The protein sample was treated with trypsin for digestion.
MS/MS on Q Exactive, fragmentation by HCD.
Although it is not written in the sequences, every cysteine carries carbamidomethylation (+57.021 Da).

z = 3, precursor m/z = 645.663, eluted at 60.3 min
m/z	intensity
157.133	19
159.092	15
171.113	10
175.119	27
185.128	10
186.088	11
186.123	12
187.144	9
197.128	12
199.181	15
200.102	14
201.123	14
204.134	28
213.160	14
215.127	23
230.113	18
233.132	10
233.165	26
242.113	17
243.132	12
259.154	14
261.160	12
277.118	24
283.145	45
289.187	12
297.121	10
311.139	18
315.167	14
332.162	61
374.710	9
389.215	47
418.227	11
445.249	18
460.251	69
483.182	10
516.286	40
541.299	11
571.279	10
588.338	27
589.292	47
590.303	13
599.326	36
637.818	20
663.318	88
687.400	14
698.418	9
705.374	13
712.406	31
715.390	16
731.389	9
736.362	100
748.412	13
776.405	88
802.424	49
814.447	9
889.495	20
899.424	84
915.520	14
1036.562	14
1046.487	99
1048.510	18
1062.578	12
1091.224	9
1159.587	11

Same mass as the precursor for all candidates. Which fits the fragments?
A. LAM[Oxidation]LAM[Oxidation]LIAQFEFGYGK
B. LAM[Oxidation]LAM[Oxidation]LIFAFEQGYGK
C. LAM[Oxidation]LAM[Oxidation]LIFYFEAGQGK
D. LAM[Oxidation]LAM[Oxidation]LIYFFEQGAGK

Pick C, LAM[Oxidation]LAM[Oxidation]LIFYFEAGQGK. b and y ions with a match: 12 for A, 13 for B, 17 for C and 14 for D.

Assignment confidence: 99%
Ions assigned:
a2	157.133
b2	185.128
internal GQ	186.088
y2-H2O	186.123
y2	204.134
internal IF-CO	233.165
internal IF	261.160
internal FE	277.118
internal FY-CO	283.145
internal FY	311.139
y3-NH3	315.167
b3	332.162
y4	389.215
b4	445.249
y5	460.251
b5	516.286
y6-H2O	571.279
y6	589.292
b6-CH4SO	599.326
b6	663.318
b7-CH4SO	712.406
y7	736.362
a7	748.412
b7	776.405
y14^2+	802.424
b8	889.495
y8	899.424
b9	1036.562
y9	1046.487
y10	1159.587